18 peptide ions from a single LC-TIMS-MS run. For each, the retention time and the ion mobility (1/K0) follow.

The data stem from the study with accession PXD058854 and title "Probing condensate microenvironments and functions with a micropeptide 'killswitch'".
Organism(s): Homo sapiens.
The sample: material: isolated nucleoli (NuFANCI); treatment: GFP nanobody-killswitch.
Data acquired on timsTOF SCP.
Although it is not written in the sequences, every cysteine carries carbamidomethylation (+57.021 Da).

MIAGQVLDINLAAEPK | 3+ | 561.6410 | 46.6 min | 0.862
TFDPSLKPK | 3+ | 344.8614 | 20.2 min | 0.706
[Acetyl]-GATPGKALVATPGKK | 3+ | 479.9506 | 22.0 min | 0.796
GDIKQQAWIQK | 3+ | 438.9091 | 21.0 min | 0.730
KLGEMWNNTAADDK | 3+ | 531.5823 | 23.8 min | 0.753
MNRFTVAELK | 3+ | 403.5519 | 28.0 min | 0.736
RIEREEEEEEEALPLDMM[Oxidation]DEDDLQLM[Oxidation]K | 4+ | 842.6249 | 39.6 min | 0.898
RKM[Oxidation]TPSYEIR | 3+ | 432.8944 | 13.4 min | 0.776
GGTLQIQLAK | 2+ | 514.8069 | 30.7 min | 0.852
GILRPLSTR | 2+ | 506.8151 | 24.0 min | 0.865
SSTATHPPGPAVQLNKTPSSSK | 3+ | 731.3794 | 18.5 min | 1.009
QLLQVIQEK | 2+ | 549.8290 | 33.0 min | 0.887
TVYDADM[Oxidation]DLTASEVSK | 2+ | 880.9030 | 27.3 min | 1.079
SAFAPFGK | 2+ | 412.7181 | 29.8 min | 0.746
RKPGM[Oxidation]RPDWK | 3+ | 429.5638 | 11.1 min | 0.713
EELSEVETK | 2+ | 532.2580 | 23.9 min | 0.863
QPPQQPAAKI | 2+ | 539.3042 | 17.9 min | 0.844
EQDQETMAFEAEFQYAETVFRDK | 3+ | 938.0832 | 57.5 min | 1.140